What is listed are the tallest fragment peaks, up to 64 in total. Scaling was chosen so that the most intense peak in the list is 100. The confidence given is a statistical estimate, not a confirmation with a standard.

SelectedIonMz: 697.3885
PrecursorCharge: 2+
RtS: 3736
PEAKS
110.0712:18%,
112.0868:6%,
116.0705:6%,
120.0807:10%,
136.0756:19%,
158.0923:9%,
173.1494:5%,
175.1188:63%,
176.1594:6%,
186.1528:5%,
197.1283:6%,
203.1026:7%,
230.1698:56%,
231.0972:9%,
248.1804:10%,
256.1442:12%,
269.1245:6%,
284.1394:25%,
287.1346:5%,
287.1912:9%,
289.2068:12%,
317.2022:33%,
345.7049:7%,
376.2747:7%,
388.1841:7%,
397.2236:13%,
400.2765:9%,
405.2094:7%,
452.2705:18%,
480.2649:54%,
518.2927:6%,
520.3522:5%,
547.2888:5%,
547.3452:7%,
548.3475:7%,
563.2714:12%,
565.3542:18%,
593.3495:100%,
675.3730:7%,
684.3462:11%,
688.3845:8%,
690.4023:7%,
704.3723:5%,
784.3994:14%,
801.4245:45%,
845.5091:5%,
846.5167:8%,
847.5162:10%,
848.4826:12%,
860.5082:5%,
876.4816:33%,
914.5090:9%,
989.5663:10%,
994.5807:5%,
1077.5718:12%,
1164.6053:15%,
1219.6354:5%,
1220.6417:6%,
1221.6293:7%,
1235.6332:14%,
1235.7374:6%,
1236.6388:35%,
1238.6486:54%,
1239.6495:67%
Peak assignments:
175.1188  y1+ +R
405.2094  y3+ +TE
518.2927  y4+ +L
704.3723  y5+ +W
801.4245  y6+ +P
914.5090  y7+ +L
1077.5718  y8+ +Y
317.2022  b1+ +(tmt)-S
480.2649  b2+ +Y
593.3495  b3+ +L
690.4023  b4+ +P
876.4816  b5+ +W
989.5663  b6+ +L
158.0923  y1-NH3+
287.1346  y2-NH3+
388.1841  y3-NH3+
784.3994  y6-NH3+
289.2068  a1+
452.2705  a2+
565.3542  a3+
848.4826  a5+
688.3845  precursor-H2O++
203.1026  int TE-CO
231.0972  int TE
256.1442  int PW-CO
284.1394  int PW
397.2236  int LPW
112.0868  imm R-NH3
136.0756  imm Y
230.1698  cleaved tag
Peptide matches:
#1 (tmt)-SYLPWLTER | secure, 99%
PTMs: a TMT 6/10/11-plex tag on the N-terminus | Formula: C63[13C]4H101N14[15N]O17 | Backbone bonds with an ion: 7 of 8 | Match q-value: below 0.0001 | Source protein: D-amino-acid oxidase (Dao, P18894) | Location: 142-150 | Organism: Mus musculus | Measured neutral mass: 1392.762 Da | Order taken from the database: T7-E8

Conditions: Source species: Mus musculus. Conditions of this sample: strain: C57BL/6N; sex: male and female mixed in TMT set. The peptides result from digestion with trypsin. Run on Orbitrap Exploris 240, fragmented with HCD.